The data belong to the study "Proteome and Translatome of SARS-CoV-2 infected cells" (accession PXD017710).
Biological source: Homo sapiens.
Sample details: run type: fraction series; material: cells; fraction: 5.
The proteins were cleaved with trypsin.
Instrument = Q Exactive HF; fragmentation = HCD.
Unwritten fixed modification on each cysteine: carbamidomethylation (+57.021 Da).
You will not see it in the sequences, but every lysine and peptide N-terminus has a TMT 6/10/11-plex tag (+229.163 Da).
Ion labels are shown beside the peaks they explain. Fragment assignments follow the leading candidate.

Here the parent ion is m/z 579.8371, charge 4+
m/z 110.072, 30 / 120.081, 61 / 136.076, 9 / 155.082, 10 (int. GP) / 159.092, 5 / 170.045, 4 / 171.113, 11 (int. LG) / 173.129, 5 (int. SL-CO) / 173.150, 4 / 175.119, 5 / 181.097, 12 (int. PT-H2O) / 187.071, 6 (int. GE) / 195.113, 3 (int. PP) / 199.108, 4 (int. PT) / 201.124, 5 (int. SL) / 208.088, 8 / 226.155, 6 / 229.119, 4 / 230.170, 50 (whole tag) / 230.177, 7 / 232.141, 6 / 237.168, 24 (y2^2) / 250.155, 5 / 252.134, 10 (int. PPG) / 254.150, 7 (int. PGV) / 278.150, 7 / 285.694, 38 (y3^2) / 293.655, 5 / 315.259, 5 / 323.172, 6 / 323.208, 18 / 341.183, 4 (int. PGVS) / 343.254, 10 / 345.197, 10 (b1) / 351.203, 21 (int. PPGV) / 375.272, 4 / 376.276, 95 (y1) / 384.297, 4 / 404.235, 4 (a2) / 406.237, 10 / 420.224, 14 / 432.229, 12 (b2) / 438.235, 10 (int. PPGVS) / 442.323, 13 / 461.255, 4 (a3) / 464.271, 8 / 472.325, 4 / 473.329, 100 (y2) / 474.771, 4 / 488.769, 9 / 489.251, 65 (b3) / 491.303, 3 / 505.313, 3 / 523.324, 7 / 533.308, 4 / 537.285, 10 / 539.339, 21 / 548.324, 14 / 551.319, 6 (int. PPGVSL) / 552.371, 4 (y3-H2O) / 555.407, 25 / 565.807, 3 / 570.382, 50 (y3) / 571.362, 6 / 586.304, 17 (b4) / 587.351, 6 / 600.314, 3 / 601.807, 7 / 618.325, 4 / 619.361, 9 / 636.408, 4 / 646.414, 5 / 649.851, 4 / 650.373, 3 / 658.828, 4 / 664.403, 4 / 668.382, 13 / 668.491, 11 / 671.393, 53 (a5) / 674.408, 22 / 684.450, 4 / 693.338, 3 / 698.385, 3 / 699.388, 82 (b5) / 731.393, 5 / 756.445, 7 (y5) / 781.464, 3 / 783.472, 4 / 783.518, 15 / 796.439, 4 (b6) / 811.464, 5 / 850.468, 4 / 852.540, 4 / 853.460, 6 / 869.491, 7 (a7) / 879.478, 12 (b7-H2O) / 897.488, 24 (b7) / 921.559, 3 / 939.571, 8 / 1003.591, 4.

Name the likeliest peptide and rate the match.
DSGPLPTPPGVSLLGEPPK - confident, 99%
Probable second peptide in the scan: IVLLDSSLEYK [z=3] - b2 442.323; y2 539.339; b3 555.407; y3 668.382; b4 668.491; y4 781.464; b5 783.518